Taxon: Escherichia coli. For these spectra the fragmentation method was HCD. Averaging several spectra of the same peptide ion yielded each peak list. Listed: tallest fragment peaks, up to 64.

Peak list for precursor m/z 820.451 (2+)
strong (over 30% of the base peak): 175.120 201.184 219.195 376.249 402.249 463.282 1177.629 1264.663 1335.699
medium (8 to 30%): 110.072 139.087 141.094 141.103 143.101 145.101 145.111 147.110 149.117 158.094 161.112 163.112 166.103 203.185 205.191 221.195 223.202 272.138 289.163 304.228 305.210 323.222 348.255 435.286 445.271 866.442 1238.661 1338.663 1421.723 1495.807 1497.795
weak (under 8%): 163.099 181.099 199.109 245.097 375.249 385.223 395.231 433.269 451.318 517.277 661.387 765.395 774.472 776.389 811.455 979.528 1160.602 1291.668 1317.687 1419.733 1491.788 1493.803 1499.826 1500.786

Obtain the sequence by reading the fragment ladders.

The neutral mass calculated from the precursor m/z 820.451 and charge 2+ is 1638.887 Da.

y series, read from the C-terminus, starting from water plus a proton (19.018):
y1 175.120: +156.102 = R
y2 289.163: +114.043 = N
y3 402.249: +113.086 = L/I
y4 517.277: +115.028 = D
y6 765.395: +248.118 = maybe F + T; order not shown
y7 866.442: +101.047 = T
y8 979.528: +113.086 = L/I
y10 1177.629: +198.101 = maybe P + T; order not shown
y11 1264.663: +87.034 = S
Going from the last y ion to the whole peptide (MH+): 375.23 = A with the terminal +304.21

b series (read from the N-terminus; start 1.007, a proton):
b1 376.249: +375.242 = A with the terminal +304.21
b2 463.282: +87.033 = S
b4 661.387: +198.105 = maybe P + T; order not shown
b5 774.472: +113.085 = L/I
b ion 1238.661: +464.189 = an unassigned stretch
Remainder from the last b ion to MH+ minus water: 383.22 = an unassigned stretch

The steps fix (itraq8)-AS<gap 198.105>LT<gap 248.118>DLNR, where a mass stands for residues that they leave open. L stands for leucine or isoleucine, which have the same mass.

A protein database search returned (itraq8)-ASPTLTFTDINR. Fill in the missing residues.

PT weighs 198.100, for the gap of 198.105.
FT weighs 248.116, for the gap of 248.118.
Calculated mass 1638.888 Da; observed 1638.887 Da.

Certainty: 99%
Matched peaks:
376.249 → b1+
402.249 → y3+
1177.629 → y10+
175.120 → y1+
1264.663 → y11+
463.282 → b2+
445.271 → b2-H2O+
305.210 → tag ion
435.286 → a2+
272.138 → y2-NH3+
866.442 → y7+
348.255 → a1+
1238.661 → b9+
289.163 → y2+
158.094 → y1-NH3+
765.395 → y6+
811.455 → precursor-H2O++
661.387 → b4+
774.472 → b5+
979.528 → y8+
385.223 → y3-NH3+
517.277 → y4+
181.099 → int. PT-H2O
199.109 → int. PT
1160.602 → y10-NH3+